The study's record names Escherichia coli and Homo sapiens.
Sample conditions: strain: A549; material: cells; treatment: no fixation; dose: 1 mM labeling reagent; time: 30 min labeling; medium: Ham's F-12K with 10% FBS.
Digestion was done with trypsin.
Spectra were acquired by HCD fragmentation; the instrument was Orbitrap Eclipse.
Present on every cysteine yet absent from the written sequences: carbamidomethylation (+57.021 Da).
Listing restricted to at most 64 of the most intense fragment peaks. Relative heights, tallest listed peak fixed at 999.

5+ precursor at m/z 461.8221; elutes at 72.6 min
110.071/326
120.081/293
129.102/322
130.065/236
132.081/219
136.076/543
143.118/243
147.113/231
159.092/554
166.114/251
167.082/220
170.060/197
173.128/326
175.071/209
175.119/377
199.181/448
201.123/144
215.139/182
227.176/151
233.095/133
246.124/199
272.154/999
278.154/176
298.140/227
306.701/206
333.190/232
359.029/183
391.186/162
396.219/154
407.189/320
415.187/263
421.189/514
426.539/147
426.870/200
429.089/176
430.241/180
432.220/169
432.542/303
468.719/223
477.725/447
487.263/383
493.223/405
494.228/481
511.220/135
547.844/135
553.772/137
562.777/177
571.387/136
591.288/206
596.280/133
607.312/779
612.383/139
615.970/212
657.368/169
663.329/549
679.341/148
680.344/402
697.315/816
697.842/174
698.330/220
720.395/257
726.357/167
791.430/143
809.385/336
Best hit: WSWGGSLHGSPSIHSADPDRR
Assignment confidence: fairly high
Chemical formula: C100H145N33O31
Share of listed intensity explained: 18%
Taxon: Homo sapiens
Neutral mass: 2304.074 Da
Residues the ladder does not order: W1-W3, G4-H8, G9-D17, P18-D19
Assignments: 110.071 imm. H; 159.092 imm. W; 166.114 y2++; 175.119 y1; 246.124 a2; 272.154 y4++; 468.719 y8-NH3++; 615.970 y18+++; 697.842 y13++